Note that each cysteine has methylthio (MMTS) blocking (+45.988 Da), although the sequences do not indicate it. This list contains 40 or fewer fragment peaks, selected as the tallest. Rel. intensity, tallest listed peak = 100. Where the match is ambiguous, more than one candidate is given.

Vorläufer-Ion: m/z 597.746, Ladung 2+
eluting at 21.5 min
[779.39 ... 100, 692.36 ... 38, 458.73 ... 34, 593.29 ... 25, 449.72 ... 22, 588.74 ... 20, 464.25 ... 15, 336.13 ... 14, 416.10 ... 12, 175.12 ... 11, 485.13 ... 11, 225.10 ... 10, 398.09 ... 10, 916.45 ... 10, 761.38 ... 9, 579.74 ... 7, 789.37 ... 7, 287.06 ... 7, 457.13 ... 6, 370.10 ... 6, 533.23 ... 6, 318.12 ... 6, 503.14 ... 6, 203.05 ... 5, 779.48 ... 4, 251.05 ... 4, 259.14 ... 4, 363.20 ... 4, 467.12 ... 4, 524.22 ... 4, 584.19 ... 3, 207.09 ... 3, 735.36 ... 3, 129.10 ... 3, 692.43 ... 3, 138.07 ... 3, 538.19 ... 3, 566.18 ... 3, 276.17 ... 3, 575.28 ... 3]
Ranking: {"ECHSVETSTR": 0.99}
Modifications: only the fixed ones
Monoisotopic mass: 1193.4805 Da
Intensity explained: 83%
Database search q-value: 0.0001
Order not shown by the fragments: none
Peak labels: y1+ at 175.12; y2+ at 276.17; y3+ at 363.20; y4+ at 464.25; y5+ at 593.29; y6+ at 692.36; y7+ at 779.39; y8+ at 916.45; y8++ at 458.73; y9++ at 533.23; b3+ at 416.10; b4+ at 503.14; y2-NH3+ at 259.14; y5-H2O+ at 575.28; y7-H2O+ at 761.38; y8-H2O++ at 449.72; y9-H2O++ at 524.22; b3-H2O+ at 398.09; b4-H2O+ at 485.13; b5-H2O+ at 584.19; a2+ at 251.05; parent-H2O++ at 588.74; int. HS-H2O at 207.09; int. HS at 225.10; int. CH at 287.06

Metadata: Sampled organism(s): Marchantia polymorpha. The peptides result from digestion with trypsin. Acquired on Orbitrap Exploris 480 with HCD.